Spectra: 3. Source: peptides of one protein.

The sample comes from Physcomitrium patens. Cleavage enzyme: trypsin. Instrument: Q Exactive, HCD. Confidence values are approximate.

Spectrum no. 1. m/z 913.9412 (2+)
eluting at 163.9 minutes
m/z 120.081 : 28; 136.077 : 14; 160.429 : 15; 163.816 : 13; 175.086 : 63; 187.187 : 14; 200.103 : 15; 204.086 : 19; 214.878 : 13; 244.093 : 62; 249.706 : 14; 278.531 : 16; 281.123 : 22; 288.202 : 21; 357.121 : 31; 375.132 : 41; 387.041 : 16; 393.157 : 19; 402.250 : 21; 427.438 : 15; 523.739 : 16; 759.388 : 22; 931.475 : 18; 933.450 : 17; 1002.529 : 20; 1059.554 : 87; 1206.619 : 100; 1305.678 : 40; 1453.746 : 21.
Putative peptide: ENMFVFGATAEEVGGLR - 99%
Ion assignments: 1206.619 = y(12), 1059.554 = y(11), 244.093 = b(2), 375.132 = b(3), 1305.678 = y(13), 357.121 = b(3)-H2O, 120.081 = immonium F, 759.388 = y(7), 288.202 = y(2), 402.250 = y(4), 1002.529 = y(10), 393.157 = int(NMF), 931.475 = y(9)

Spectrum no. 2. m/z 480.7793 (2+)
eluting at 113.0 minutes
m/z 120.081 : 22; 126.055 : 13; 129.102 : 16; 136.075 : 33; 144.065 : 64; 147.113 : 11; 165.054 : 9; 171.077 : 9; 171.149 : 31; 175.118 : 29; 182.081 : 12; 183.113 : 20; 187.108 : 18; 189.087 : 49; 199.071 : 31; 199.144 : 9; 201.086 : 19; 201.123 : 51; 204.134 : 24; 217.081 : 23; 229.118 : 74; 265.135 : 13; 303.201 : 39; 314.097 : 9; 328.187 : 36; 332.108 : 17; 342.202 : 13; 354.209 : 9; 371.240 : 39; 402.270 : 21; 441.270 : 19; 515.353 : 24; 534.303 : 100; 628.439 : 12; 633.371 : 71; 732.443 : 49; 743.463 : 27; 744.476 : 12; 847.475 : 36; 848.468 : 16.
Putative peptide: LDVVYPVR - 99%
Ion assignments: 534.303 = y(4), 229.118 = b(2), 633.371 = y(5), 201.123 = a(2), 732.443 = y(6), 371.240 = y(3), 328.187 = b(3), 136.075 = immonium Y, 171.149 = int(VV-CO), 175.118 = y(1), 199.144 = int(VV), 354.209 = y(3)-NH3

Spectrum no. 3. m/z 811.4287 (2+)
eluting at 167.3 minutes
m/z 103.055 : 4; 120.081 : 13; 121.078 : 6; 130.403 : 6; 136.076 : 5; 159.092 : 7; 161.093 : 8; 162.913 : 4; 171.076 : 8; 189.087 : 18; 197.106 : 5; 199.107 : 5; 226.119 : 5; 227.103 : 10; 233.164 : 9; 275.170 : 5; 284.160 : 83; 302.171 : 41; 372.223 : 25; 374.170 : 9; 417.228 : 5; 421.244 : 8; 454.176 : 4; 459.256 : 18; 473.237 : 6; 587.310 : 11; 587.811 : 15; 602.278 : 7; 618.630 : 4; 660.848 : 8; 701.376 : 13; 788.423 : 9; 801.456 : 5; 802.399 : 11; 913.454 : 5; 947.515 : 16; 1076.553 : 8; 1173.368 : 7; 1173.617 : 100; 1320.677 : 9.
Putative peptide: TSLFPEFVELSPQK - 99%
Ion assignments: 1173.617 = y(10), 284.160 = b(3)-H2O, 302.171 = b(3), 372.223 = y(3), 189.087 = b(2), 459.256 = y(4), 947.515 = y(8), 587.811 = y(10)++ iso1, 120.081 = immonium F, 701.376 = y(6), 587.310 = y(10)++, 227.103 = int(PE), 1320.677 = y(11), 374.170 = int(FPE), 1076.553 = y(9), 171.076 = b(2)-H2O, 161.093 = a(2), 660.848 = y(11)++, 602.278 = int(PEFVE), 473.237 = int(PEFV), 199.107 = int(PE-CO), 226.119 = int(PQ), 275.170 = y(2)

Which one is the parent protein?
Alpha-1,4 glucan phosphorylase (LOC112283731, A0A2K1KEE7).

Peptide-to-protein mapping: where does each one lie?
LDVVYPVR (186-193), TSLFPEFVELSPQK (453-466), ENMFVFGATAEEVGGLR (698-714).

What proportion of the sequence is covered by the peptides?
The sequence coverage is 39 of 829 residues, equal to 5%.